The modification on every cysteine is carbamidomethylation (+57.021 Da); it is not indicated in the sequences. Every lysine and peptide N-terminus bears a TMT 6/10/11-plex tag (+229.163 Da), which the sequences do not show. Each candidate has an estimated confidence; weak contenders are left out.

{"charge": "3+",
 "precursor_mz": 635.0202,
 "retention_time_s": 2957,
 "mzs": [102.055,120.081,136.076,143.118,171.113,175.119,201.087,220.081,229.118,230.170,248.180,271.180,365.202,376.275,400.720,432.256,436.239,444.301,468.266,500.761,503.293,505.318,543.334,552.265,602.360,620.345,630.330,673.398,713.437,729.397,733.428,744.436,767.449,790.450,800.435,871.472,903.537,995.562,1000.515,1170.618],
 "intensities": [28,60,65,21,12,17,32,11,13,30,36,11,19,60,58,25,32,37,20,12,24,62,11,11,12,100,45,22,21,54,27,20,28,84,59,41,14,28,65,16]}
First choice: GLDDVAAELGIDEK
Confidence: 0.99
Next best: none
Modified residues: only the fixed ones | Molecular formula: C77[13C]8H141N17[15N]2O29 | Calculated mass: 1902.0352 Da | Explained intensity: 57% | Backbone bonds with an ion: 10 of 13 | Measured neutral mass: 1902.039 Da
Assigned peaks: 102.055 = imm. E, 143.118 = int(VA-CO), 171.113 = int(VA), 201.087 = int(AE), 229.118 = int(LD), 230.170 = cleaved tag, 376.275 = y1, 505.318 = y2, 620.345 = y3, 630.330 = b4, 729.397 = b5, 733.428 = y4, 790.450 = y5, 800.435 = b6, 871.472 = b7, 903.537 = y6, 1000.515 = b8, 1170.618 = b10

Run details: Organism of origin: Oceanidesulfovibrio marinus. Recorded for this sample: run type: fraction series; strain: CS1; material: cells. Peptides were generated by digestion with trypsin. Spectra were recorded on Q Exactive Plus using HCD fragmentation.